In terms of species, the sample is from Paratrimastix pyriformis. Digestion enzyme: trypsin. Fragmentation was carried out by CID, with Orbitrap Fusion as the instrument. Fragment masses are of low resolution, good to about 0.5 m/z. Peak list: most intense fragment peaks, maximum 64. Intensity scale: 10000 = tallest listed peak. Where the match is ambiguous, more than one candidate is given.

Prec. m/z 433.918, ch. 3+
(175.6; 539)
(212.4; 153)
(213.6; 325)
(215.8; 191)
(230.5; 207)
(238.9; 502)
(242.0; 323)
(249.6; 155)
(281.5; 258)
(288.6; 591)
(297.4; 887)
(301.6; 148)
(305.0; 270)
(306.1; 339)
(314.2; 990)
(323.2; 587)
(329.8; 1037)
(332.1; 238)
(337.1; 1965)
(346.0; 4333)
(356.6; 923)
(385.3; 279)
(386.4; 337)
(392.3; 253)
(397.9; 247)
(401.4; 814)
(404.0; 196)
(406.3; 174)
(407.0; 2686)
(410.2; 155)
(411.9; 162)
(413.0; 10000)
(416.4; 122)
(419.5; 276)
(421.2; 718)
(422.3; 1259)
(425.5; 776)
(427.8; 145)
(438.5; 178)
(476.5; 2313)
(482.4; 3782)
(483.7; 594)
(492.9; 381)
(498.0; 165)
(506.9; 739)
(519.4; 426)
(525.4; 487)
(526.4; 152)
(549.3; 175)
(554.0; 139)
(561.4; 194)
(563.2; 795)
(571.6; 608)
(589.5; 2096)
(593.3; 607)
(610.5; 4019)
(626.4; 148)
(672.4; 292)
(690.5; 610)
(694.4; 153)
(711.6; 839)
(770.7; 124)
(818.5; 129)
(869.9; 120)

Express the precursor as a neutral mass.
Using (m/z − 1.00728) × 3, the mass is 1298.732 Da.

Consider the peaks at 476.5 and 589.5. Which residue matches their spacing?
It works out to 113.0, which fits leucine or isoleucine (L/I) (residue mass 113.1).

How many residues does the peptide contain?
9 amino acid residues.

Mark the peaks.
* 242.0 = y4++
* 306.1 = y5++
* 337.1 = b4-H2O++
* 346.0 = b4++
* 356.6 = y6++
* 413.0 = y7++
* 425.5 = y3
* 476.5 = b2
* 482.4 = y4
* 506.9 = b7++
* 589.5 = b3
* 610.5 = y5
* 690.5 = b4
* 711.6 = y6

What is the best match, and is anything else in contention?
[+229.1629]-VM[+15.9949]ITQGHIR
Posterior probability: 99%
Other contenders: -

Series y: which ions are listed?
y3, y4, y5, y6 and y7.

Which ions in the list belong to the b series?
b2, b3, b4 and b7.

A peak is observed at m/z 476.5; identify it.
It is b2 at m/z 476.5: the first 2 residues (VM), charge 1+.

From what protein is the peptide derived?
40S ribosomal protein S9-2 (PAPYR_5108, A0ABQ8UIJ8), residues 124 to 132.